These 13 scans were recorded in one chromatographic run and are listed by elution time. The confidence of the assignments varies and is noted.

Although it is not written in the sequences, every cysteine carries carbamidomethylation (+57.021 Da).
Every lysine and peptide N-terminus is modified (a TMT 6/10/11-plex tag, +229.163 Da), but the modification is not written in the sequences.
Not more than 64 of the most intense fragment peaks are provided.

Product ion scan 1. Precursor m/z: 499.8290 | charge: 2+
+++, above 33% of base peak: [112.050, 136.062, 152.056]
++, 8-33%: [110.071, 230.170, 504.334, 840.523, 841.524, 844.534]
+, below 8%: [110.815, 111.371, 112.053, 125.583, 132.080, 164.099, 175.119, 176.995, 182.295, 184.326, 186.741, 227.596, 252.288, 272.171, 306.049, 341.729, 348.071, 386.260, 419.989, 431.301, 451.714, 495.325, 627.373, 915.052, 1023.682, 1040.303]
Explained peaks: -
Peptide: unknown

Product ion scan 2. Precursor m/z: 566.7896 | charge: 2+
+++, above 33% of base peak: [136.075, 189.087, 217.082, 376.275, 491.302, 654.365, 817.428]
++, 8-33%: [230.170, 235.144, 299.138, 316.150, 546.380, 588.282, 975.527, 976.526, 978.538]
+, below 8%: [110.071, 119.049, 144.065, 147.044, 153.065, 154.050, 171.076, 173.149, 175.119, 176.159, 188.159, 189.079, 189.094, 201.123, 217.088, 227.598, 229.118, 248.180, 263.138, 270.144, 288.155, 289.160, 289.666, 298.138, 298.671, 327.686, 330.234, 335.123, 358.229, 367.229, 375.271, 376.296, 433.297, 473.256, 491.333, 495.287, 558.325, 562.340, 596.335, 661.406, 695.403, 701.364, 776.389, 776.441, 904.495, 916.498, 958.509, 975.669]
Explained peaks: -
Peptide: no reliable match

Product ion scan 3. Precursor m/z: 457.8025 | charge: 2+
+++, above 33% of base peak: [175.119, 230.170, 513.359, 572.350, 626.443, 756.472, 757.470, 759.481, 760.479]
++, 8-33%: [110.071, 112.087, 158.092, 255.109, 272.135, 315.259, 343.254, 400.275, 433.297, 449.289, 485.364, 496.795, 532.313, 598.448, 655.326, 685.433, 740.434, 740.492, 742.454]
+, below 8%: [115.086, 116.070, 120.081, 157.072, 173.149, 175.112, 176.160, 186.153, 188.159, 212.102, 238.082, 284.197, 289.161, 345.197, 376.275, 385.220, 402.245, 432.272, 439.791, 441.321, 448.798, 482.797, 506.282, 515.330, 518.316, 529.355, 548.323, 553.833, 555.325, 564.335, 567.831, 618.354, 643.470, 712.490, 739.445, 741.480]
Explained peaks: -
Peptide: none found

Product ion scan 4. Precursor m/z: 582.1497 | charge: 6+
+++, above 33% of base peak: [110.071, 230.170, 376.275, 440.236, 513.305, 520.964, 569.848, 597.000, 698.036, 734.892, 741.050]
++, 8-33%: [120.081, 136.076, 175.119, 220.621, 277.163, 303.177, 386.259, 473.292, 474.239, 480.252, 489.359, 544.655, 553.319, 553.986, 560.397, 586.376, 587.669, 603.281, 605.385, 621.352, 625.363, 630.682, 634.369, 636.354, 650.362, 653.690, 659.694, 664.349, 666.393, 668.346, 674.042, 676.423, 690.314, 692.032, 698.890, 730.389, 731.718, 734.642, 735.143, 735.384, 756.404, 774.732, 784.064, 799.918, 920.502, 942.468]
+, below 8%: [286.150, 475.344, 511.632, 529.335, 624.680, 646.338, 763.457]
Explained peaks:
m/z 175.119: y1 +R
m/z 303.177: y2 +Q
m/z 440.236: y3 +H
m/z 220.621: y3²⁺
m/z 553.319: y4 +L
m/z 277.163: y4²⁺
m/z 668.346: y5 +D
m/z 513.305: y6²⁺ +K
m/z 569.848: y7²⁺ +I
m/z 634.369: y8²⁺ +E
m/z 698.890: y9²⁺ +E
m/z 756.404: y10²⁺ +D
m/z 799.918: y11²⁺ +S
m/z 474.239: b2 +ED
m/z 603.281: b3 +E
m/z 690.314: b4 +S
m/z 480.252: b6²⁺ +IR
m/z 520.964: b9³⁺ +PFK
m/z 553.986: b10³⁺ +V
m/z 597.000: b11³⁺ +E
m/z 630.682: b12³⁺ +T
m/z 659.694: b13³⁺ +S
m/z 698.036: b14³⁺ +D
m/z 741.050: b15³⁺ +E
m/z 784.064: b16³⁺ +E
m/z 286.150: y2-NH3
m/z 625.363: y8-H2O²⁺
m/z 942.468: b6-NH3
m/z 473.292: int KD
m/z 586.376: int KVE
m/z 110.071: imm. H
m/z 120.081: imm. F
m/z 230.170: intact tag
Peptide: EDESIRPFKVETSDEEIKDLHQR
Reliability: 99%
Other candidates: none in contention
Modifications: only the fixed ones
Share of listed intensity explained: 66%
Organism: Mus musculus

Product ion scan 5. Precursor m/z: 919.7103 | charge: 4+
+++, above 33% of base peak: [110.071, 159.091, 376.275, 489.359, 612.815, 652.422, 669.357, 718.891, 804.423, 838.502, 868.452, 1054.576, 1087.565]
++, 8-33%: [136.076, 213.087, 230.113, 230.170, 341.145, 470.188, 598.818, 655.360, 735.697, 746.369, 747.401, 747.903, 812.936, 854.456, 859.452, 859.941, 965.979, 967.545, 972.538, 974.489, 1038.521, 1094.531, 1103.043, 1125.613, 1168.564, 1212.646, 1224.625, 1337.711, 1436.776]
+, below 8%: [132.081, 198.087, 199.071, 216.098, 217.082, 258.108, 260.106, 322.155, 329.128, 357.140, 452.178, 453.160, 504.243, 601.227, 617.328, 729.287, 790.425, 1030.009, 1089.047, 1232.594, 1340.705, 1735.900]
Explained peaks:
m/z 376.275: y1 +K
m/z 489.359: y2 +L
m/z 652.422: y3 +Y
m/z 838.502: y4 +W
m/z 967.545: y5 +E
m/z 1054.576: y6 +S
m/z 1125.613: y7 +A
m/z 1212.646: y8 +S
m/z 1340.705: y9 +Q
m/z 504.243: b2 +CN
m/z 617.328: b3 +L
m/z 746.369: b4 +E
m/z 859.452: b5 +I
m/z 972.538: b6 +I
m/z 1087.565: b7 +D
m/z 1224.625: b8 +H
m/z 612.815: b8²⁺
m/z 1337.711: b9 +I
m/z 669.357: b9²⁺
m/z 1436.776: b10 +V
m/z 718.891: b10²⁺
m/z 747.401: b11²⁺ +G
m/z 804.423: b12²⁺ +N
m/z 1735.900: b13 +Q
m/z 868.452: b13²⁺
m/z 974.489: b15²⁺ +PD
m/z 1038.521: b16²⁺ +Q
m/z 1103.043: b17²⁺ +E
m/z 1168.564: b18²⁺ +M
m/z 1232.594: b19²⁺ +Q
m/z 859.941: b13-NH3²⁺
m/z 965.979: b15-NH3²⁺
m/z 1030.009: b16-NH3²⁺
m/z 1094.531: b17-NH3²⁺
m/z 198.087: int QS-H2O
m/z 199.071: int SE-H2O
m/z 213.087: int PD
m/z 216.098: int QS
m/z 217.082: int SE
m/z 230.113: int QE-CO
m/z 258.108: int QE
m/z 260.106: int MQ
m/z 341.145: int QPD
m/z 470.188: int PDQE
m/z 601.227: int PDQEM
m/z 729.287: int PDQEMQ
m/z 110.071: imm. H
m/z 136.076: imm. Y
m/z 159.091: imm. W
m/z 230.170: intact tag
m/z 747.903: b11²⁺ M+1
Peptide: CNLEIIDHIVGNQPDQEMQSASEWYLK
Reliability: 99%
Other candidates: none in contention
Modifications: only the fixed ones
Share of listed intensity explained: 92%
Organism: Mus musculus

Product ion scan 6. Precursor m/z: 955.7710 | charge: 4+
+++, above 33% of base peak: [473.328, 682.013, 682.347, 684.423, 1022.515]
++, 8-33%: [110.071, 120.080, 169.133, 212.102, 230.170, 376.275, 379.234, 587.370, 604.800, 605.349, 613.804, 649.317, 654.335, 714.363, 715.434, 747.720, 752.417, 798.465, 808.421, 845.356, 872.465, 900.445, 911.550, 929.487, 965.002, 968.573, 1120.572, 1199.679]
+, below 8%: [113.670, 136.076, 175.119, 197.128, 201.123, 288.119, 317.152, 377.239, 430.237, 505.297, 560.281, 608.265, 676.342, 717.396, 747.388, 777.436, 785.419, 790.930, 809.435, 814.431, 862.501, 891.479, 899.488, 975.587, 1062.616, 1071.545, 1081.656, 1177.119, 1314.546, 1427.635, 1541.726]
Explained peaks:
m/z 376.275: y1 +K
m/z 473.328: y2 +P
m/z 587.370: y3 +N
m/z 684.423: y4 +P
m/z 798.465: y5 +N
m/z 911.550: y6 +L
m/z 968.573: y7 +G
m/z 1081.656: y8 +L
m/z 377.239: b1 +F
m/z 505.297: b3 +GA
m/z 715.434: b5 +PL
m/z 862.501: b6 +F
m/z 975.587: b7 +L
m/z 1062.616: b8 +S
m/z 1199.679: b9 +H
m/z 717.396: b11²⁺ +PH
m/z 790.930: b12²⁺ +F
m/z 872.465: b13²⁺ +Y
m/z 929.487: b14²⁺ +N
m/z 965.002: b15²⁺ +A
m/z 1022.515: b16²⁺ +D
m/z 682.013: b16³⁺
m/z 714.363: b17³⁺ +P
m/z 1120.572: b18²⁺ +V
m/z 747.388: b18³⁺
m/z 1177.119: b19²⁺ +L
m/z 169.133: int PV-CO
m/z 197.128: int PV
m/z 201.123: int LS
m/z 212.102: int NP
m/z 288.119: int SEA
m/z 110.071: imm. H
m/z 120.080: imm. F
m/z 136.076: imm. Y
m/z 230.170: intact tag
m/z 682.347: b16³⁺ M+1
m/z 747.720: b18³⁺ M+1
Peptide: FGAPLFLSHPHFYNADPVLSEAVLGLNPNPK
Reliability: 99%
Other candidates: none in contention
Modifications: only the fixed ones
Share of listed intensity explained: 76%
Organism: Mus musculus

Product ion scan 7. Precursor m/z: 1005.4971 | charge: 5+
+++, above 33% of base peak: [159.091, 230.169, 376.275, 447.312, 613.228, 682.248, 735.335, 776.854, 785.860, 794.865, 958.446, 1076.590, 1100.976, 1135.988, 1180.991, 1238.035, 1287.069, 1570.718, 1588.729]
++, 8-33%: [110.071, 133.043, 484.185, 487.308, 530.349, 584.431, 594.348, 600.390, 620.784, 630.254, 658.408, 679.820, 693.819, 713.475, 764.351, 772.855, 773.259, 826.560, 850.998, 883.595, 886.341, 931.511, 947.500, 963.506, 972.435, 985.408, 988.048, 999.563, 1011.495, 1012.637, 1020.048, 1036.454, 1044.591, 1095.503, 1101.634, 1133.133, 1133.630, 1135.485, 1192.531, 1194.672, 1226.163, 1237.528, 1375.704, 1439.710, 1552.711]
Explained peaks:
m/z 376.275: y1 +K
m/z 447.312: y2 +A
m/z 594.348: y3 +M(ox)
m/z 1011.495: y7
m/z 1439.710: y11
m/z 963.506: y13²⁺ +KE
m/z 1020.048: y14²⁺ +L
m/z 1076.590: y15²⁺ +L
m/z 1133.133: y16²⁺ +L
m/z 1226.163: y17²⁺ +W
m/z 958.446: b5
m/z 1095.503: b6 +H
m/z 693.819: b9²⁺ +GSF
m/z 1588.729: b11 +TT
m/z 794.865: b11²⁺
m/z 1036.454: b15²⁺
m/z 1100.976: b16²⁺ +E
m/z 1180.991: b17²⁺ +C
m/z 1237.528: b18²⁺ +I
m/z 1287.069: b19²⁺ +V
m/z 530.349: y3-CH4SO
m/z 658.408: y4-CH4SO
m/z 947.500: y7-CH4SO
m/z 1375.704: y11-CH4SO
m/z 931.511: y13-CH4SO²⁺
m/z 988.048: y14-CH4SO²⁺
m/z 1044.591: y15-CH4SO²⁺
m/z 735.335: b10-H2O²⁺
m/z 1570.718: b11-H2O
m/z 785.860: b11-H2O²⁺
m/z 484.185: int PPCE
m/z 487.308: int KE
m/z 584.431: int LLK
m/z 600.390: int LKE
m/z 613.228: int PPCEE
m/z 713.475: int LLKE
m/z 773.259: int PPCEEC
m/z 110.071: imm. H
m/z 133.043: imm. C(cam)
m/z 159.091: imm. W
m/z 230.169: intact tag
m/z 1133.630: y16²⁺ M+1
m/z 1238.035: b18²⁺ M+1
Peptide: DYWTYHGSFTTPPCEECIVWLLLKEPMTVSSDQM(ox)AK
Reliability: 98%
Other candidates: none in contention
Modifications: oxidation on M34
Share of listed intensity explained: 74%
Organism: Mus musculus

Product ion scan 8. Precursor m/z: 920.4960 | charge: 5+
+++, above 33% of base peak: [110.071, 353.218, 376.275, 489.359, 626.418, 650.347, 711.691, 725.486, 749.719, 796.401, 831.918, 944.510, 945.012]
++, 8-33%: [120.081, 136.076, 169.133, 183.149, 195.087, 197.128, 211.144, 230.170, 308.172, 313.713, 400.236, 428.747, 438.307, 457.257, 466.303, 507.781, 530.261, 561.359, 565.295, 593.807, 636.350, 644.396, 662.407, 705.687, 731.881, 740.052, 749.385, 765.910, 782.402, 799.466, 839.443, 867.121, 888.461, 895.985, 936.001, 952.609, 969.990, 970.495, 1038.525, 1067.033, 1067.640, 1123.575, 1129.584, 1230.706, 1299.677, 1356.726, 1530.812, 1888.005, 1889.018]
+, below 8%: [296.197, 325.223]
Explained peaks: -
Peptide: no reliable match

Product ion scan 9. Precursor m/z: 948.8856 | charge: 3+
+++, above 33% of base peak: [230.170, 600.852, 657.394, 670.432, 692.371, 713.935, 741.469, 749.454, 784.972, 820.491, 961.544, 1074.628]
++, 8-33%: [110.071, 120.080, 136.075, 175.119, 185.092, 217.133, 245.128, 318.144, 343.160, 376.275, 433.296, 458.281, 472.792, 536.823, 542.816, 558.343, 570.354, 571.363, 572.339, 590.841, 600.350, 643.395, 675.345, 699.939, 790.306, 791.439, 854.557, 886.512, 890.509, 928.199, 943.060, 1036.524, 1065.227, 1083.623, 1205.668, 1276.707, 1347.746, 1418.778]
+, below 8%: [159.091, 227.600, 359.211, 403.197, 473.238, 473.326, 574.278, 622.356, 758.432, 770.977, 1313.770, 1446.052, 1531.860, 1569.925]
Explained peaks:
m/z 175.119: y1 +R
m/z 692.371: y6
m/z 791.439: y7 +V
m/z 890.509: y8 +V
m/z 961.544: y9 +A
m/z 1074.628: y10 +I
m/z 1205.668: y11 +M
m/z 1276.707: y12 +A
m/z 1347.746: y13 +A
m/z 1418.778: y14 +A
m/z 1531.860: y15 +L
m/z 359.211: b1 +E
m/z 472.792: b4²⁺ +LKD
m/z 536.823: b6²⁺ +AG
m/z 572.339: b7²⁺ +A
m/z 600.852: b8²⁺ +G
m/z 1313.770: b9 +L
m/z 657.394: b9²⁺
m/z 713.935: b10²⁺ +L
m/z 749.454: b11²⁺ +A
m/z 784.972: b12²⁺ +A
m/z 820.491: b13²⁺ +A
m/z 675.345: y6-NH3
m/z 318.144: int PGY
m/z 136.075: imm. Y
m/z 230.170: intact tag
Peptide: ELKDAGAGLLAAAMIAVVPGYISR
Reliability: 99%
Other candidates: none in contention
Modifications: only the fixed ones
Share of listed intensity explained: 59%
Organism: Mus musculus

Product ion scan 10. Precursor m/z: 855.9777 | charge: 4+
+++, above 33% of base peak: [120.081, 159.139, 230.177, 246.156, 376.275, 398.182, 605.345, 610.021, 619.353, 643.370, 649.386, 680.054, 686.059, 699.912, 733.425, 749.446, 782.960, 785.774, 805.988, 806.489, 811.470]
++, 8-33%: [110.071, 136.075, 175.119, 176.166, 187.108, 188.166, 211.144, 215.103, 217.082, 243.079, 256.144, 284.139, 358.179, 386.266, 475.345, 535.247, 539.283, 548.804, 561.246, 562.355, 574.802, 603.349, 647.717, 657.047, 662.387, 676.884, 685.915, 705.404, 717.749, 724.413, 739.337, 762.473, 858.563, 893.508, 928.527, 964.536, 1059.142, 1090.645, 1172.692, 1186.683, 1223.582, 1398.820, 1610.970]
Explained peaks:
m/z 376.275: y1 +K
m/z 562.355: y2 +W
m/z 649.386: y3 +S
m/z 762.473: y4 +L
m/z 893.508: y5 +M
m/z 643.370: b8²⁺
m/z 1398.820: b9 +I
m/z 699.912: b9²⁺
m/z 749.446: b10²⁺ +V
m/z 1610.970: b11 +I
m/z 805.988: b11²⁺
m/z 1186.683: y8-CH4SO
m/z 358.179: int PLM(ox)
m/z 398.182: int PWN
m/z 561.246: int PWNY
m/z 136.075: imm. Y
m/z 806.489: b11²⁺ M+1
Peptide: KEPVGVCGIVIPWNYPLM(ox)MLSWK
Reliability: 85%
Other candidates: other - 15%
Modifications: oxidation on M18
Share of listed intensity explained: 34%
Organism: Mus musculus

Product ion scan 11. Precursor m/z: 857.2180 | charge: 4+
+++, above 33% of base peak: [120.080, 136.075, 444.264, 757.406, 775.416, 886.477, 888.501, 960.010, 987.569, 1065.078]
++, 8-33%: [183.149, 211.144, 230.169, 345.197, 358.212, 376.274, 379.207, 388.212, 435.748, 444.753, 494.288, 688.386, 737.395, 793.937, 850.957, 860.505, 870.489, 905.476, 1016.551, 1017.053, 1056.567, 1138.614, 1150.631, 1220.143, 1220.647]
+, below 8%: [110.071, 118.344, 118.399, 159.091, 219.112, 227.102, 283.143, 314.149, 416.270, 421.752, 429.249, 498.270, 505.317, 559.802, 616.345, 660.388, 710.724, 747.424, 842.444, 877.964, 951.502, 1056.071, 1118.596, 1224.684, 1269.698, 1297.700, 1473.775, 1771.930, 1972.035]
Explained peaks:
m/z 376.274: y1 +K
m/z 505.317: y2 +E
m/z 905.476: y6
m/z 1118.596: y8 +GR
m/z 559.802: y8²⁺
m/z 616.345: y9²⁺ +L
m/z 1473.775: y11 +NQ
m/z 737.395: y11²⁺
m/z 793.937: y12²⁺ +L
m/z 850.957: y13²⁺ +N
m/z 1771.930: y14 +A
m/z 886.477: y14²⁺
m/z 960.010: y15²⁺ +F
m/z 1016.551: y16²⁺ +L
m/z 1065.078: y17²⁺ +P
m/z 1138.614: y18²⁺ +F
m/z 1220.143: y19²⁺ +Y
m/z 345.197: b1 +D
m/z 444.264: b2 +V
m/z 688.386: b4 +PF
m/z 775.416: b5 +S
m/z 888.501: b6 +I
m/z 987.569: b7 +V
m/z 1150.631: b8 +Y
m/z 1297.700: b9 +F
m/z 842.444: y13-NH3²⁺
m/z 877.964: y14-NH3²⁺
m/z 951.502: y15-NH3²⁺
m/z 1056.071: y17-H2O²⁺
m/z 1056.567: y17-NH3²⁺
m/z 757.406: b5-H2O
m/z 870.489: b6-H2O
m/z 416.270: a2
m/z 660.388: a4
m/z 747.424: a5
m/z 860.505: a6
m/z 1269.698: a9
m/z 183.149: int PL-CO
m/z 211.144: int PL
m/z 219.112: int FA
m/z 358.212: int FPL
m/z 429.249: int PLFA
m/z 120.080: imm. F
m/z 136.075: imm. Y
m/z 230.169: intact tag
m/z 1017.053: y16²⁺ M+1
m/z 1220.647: y19²⁺ M+1
Peptide: DVPFSIVYFPLFANLNQLGRPSSEEK
Reliability: 99%
Other candidates: none in contention
Modifications: only the fixed ones
Share of listed intensity explained: 87%
Organism: Mus musculus

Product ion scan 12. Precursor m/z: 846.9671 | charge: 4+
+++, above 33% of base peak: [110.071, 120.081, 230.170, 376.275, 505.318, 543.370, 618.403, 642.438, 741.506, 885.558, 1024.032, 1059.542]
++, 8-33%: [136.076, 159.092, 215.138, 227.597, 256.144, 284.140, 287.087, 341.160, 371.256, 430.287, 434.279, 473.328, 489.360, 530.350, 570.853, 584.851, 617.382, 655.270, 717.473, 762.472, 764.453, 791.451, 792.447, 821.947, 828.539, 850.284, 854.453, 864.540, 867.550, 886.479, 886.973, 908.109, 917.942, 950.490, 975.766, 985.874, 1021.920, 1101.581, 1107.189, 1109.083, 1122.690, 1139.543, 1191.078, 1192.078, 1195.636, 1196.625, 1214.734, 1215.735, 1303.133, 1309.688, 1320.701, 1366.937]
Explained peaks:
m/z 376.275: y1 +K
m/z 505.318: y2 +E
m/z 618.403: y3 +L
m/z 717.473: y4 +V
m/z 864.540: y5 +F
m/z 821.947: y12²⁺
m/z 950.490: y14²⁺ +EQ
m/z 1024.032: y15²⁺ +F
m/z 1059.542: y16²⁺ +A
m/z 1109.083: y17²⁺ +V
m/z 430.287: b2 +SL
m/z 543.370: b3 +I
m/z 642.438: b4 +V
m/z 741.506: b5 +V
m/z 828.539: b6 +S
m/z 885.558: b7 +G
m/z 1195.636: b20²⁺
m/z 867.550: b7-H2O
m/z 256.144: int PW-CO
m/z 284.140: int PW
m/z 341.160: int GPW
m/z 120.081: imm. F
m/z 159.092: imm. W
m/z 230.170: intact tag
Peptide: SLIVVSGPWVAFEQSAFRGEMFVLEK
Reliability: 99%
Other candidates: none in contention
Modifications: only the fixed ones
Share of listed intensity explained: 59%
Organism: Mus musculus

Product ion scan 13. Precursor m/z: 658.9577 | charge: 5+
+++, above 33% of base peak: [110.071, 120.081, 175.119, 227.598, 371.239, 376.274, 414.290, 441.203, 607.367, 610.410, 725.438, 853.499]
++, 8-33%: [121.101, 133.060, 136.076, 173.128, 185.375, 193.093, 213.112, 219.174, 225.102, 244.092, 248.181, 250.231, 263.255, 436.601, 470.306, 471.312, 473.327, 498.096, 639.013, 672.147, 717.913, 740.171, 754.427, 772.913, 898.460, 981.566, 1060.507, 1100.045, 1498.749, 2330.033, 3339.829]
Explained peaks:
m/z 175.119: y1 +R
m/z 371.239: y3 +PV
m/z 470.306: y4 +V
m/z 607.367: y5 +H
m/z 754.427: y6 +F
m/z 981.566: y8 +NI
m/z 414.290: b2 +IA
m/z 610.410: b4 +PV
m/z 725.438: b5 +D
m/z 853.499: b6 +Q
m/z 1498.749: y13-NH3
m/z 244.092: int DQ
m/z 110.071: imm. H
m/z 120.081: imm. F
Peptide: IAPVDQIVTLMLDHMTNTSNIFHVPVR
Reliability: 90%
Other candidates: none in contention
Modifications: only the fixed ones
Share of listed intensity explained: 49%
Organism: Mus musculus

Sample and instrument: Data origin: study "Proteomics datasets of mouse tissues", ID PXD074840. The sample was taken from Mus musculus. Sample conditions: strain: C57BL/6N; sex: male and female mixed in TMT set. Digestion enzyme: trypsin. The fragmentation method was HCD, and the measurements were made on Orbitrap Exploris 240.